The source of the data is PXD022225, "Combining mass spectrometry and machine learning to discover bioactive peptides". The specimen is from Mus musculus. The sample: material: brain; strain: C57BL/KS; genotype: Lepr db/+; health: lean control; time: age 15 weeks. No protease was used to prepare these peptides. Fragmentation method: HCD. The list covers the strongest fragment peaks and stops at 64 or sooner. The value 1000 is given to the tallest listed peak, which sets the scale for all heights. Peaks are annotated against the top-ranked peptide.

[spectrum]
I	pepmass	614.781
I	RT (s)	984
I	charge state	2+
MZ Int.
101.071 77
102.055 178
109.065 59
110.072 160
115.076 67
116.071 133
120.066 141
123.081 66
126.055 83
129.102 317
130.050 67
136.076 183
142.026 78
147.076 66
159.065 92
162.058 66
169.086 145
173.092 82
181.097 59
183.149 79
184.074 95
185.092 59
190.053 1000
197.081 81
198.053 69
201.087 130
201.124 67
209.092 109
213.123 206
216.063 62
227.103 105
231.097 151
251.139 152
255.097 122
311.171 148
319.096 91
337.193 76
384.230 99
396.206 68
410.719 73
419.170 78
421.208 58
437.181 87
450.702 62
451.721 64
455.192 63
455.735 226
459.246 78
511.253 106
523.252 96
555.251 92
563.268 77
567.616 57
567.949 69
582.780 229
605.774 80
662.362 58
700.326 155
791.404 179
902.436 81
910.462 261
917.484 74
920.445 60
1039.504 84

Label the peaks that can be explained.
y1-H2O 102.055 | imm(H) 110.072 | y1 120.066 | a1 162.058 | b1 190.053 | y2-H2O 231.097 | b2-CH4SO 255.097 | b2 319.096 | y8++ 455.735 | y9-H2O++ 511.253 | b9++ 555.251 | y5 563.268 | parent-CH4SO++ 582.780 | parent-H2O++ 605.774 | int(PLHKDA) 662.362 | y6 700.326 | y8 910.462 | y9 1039.504

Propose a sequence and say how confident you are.
[+42.0106]-M[+15.9949]EPLHKDAET
ID confidence: very strong, 99%
Other possibilities: none in contention

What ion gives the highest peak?
The signal at m/z 190.053 is annotated b1: the first residue (M), charge 1+.